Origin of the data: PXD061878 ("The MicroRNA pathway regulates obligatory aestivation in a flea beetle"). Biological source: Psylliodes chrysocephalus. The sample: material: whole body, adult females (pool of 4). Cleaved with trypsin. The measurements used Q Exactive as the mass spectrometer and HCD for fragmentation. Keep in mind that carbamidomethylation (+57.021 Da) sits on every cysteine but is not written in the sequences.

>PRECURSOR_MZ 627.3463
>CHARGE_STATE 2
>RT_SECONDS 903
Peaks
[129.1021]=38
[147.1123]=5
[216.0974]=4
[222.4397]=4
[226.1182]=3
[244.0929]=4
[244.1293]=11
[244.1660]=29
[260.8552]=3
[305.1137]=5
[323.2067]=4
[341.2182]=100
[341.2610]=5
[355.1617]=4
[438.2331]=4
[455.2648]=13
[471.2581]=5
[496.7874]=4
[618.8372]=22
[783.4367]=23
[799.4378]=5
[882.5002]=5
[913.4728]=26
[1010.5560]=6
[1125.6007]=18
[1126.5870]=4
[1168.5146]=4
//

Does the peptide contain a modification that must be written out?
No, none.

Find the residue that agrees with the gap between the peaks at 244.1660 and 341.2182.
A gap of 97.0522 fits proline (P), residue mass 97.0528.

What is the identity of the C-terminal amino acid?
Lysine (K).

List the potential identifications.
KDQVTQVNPPK, probability 0.99

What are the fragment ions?
y1-H2O 129.1021; y1 147.1123; internal DQ-CO 216.0974; b2-H2O 226.1182; internal DQ 244.0929; b2 244.1293; y2 244.1660; y3-H2O 323.2067; y3 341.2182; b3-NH3 355.1617; y4-NH3 438.2331; y4 455.2648; b4 471.2581; y9-H2O++ 496.7874; prec-NH3++ 618.8372; y7 783.4367; b7 799.4378; y8 882.5002; b8 913.4728; y9 1010.5560; y10 1125.6007

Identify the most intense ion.
mz=341.2182; ion=y3; description=the last 3 residues (PPK), charge 1+

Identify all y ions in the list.
y1, y2, y3, y4, y7, y8, y9 and y10.

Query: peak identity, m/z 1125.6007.
m/z 1125.6007 is due to y10, that is, the last 10 residues (DQVTQVNPPK), charge 1+.

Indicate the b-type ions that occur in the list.
b2, b4, b7 and b8.